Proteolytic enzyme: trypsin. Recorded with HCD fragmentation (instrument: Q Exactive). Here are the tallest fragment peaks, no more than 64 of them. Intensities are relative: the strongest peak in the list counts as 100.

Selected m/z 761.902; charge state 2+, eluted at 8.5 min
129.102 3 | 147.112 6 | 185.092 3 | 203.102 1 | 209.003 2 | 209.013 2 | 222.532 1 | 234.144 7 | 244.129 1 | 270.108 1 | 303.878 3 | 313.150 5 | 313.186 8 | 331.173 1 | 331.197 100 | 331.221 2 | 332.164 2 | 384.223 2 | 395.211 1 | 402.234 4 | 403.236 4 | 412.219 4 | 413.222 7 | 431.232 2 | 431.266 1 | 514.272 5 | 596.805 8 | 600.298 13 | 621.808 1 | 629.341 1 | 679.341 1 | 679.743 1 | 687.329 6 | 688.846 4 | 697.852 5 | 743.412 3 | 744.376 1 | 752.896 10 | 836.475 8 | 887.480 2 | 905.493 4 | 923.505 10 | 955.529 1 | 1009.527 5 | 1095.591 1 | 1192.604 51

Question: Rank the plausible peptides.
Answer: AANRTPPKSPGDPSK [99%]

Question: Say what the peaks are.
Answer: y1 = 147.11 | y2 = 234.14 | y3 = 331.20 | y6 = 600.30 | y7 = 687.33 | y10 = 1009.53 | b4 = 413.22 | b5 = 514.27 | b8 = 836.48 | b9 = 923.51 | b12 = 1192.60 | b12^2 = 596.81 | b14^2 = 688.85 | y1-H2O = 129.10 | y3-H2O = 313.19 | b4-H2O = 395.21 | b9-H2O = 905.49 | precursor-H2O^2 = 752.90 | internal SP = 185.09 | internal PGD = 270.11

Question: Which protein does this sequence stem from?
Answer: Tubulin polymerization-promoting protein (TPPP, O94811), residues 10 to 24.

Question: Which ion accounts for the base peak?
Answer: Identity of m/z 331.197: y3 - the last 3 residues (PSK), charge 1+.

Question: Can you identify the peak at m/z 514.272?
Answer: m/z 514.272: b5, the first 5 residues (AANRT), charge 1+.